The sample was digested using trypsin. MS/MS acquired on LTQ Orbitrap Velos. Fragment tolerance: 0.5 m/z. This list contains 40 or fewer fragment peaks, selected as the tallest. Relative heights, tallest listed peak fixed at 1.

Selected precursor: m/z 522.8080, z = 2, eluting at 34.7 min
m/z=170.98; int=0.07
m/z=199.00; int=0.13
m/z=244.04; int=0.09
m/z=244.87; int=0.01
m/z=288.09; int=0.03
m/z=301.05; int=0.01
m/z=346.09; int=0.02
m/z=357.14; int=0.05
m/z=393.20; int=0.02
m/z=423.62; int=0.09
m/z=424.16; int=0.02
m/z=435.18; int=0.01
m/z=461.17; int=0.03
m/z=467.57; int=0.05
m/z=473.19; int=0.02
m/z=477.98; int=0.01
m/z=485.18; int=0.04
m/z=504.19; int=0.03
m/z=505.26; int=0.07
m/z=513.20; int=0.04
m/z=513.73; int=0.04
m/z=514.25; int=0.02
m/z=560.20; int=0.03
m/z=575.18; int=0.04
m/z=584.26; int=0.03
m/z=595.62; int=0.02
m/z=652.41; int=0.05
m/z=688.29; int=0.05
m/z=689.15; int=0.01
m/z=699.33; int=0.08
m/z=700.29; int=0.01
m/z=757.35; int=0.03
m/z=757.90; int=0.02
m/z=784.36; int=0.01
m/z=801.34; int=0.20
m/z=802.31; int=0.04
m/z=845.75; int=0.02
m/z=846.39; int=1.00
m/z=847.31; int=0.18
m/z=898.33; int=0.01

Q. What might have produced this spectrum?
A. VVFDVQIPK (very high)

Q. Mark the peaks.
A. 170.98 a2 | 199.00 b2 | 244.04 y2 | 346.09 b3 | 357.14 y3 | 423.62 y7^2 | 461.17 b4 | 485.18 y4 | 513.73 parent-H2O^2 | 560.20 b5 | 584.26 y5 | 688.29 b6 | 689.15 b6 M+1 | 699.33 y6 | 700.29 y6 M+1 | 784.36 b7-NH3 | 801.34 b7 | 802.31 b7 M+1 | 846.39 y7 | 847.31 y7 M+1

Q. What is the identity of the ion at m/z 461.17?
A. The ion b4 accounts for m/z 461.17: the first 4 residues (VVFD), charge 1+.

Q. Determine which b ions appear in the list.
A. b2, b3, b4, b5, b6 and b7.

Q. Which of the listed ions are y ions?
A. y2, y3, y4, y5, y6 and y7.